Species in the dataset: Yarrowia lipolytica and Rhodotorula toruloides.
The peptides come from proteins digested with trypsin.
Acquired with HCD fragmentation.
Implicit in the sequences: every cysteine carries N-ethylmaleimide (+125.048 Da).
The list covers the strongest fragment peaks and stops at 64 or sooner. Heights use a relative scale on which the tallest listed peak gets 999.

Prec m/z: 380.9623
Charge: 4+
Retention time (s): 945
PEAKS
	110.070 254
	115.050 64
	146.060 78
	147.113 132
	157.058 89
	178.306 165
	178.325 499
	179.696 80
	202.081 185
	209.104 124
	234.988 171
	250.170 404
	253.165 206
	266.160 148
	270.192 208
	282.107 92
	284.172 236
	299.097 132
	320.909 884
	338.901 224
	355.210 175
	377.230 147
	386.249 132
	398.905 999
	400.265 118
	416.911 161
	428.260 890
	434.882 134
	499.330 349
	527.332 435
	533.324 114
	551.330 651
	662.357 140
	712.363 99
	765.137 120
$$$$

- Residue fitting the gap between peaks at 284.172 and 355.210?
  The residue matching the gap of 71.038 is alanine (A), residue mass 71.037.

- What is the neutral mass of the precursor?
  It comes to 1519.820 Da, via (m/z − 1.00728) × 4.

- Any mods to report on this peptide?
  Nope.

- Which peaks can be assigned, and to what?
  147.113 is y1, 284.172 is y2, 355.210 is y3, 551.330 is y5, 270.192 is b2, 428.260 is b4, 527.332 is b5, 266.160 is y2-H2O, 662.357 is y6-NH3, 253.165 is b2-NH3, 400.265 is a4, 110.070 is imm. H

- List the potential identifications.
  * IRTGVSNNQPVAHK (secure)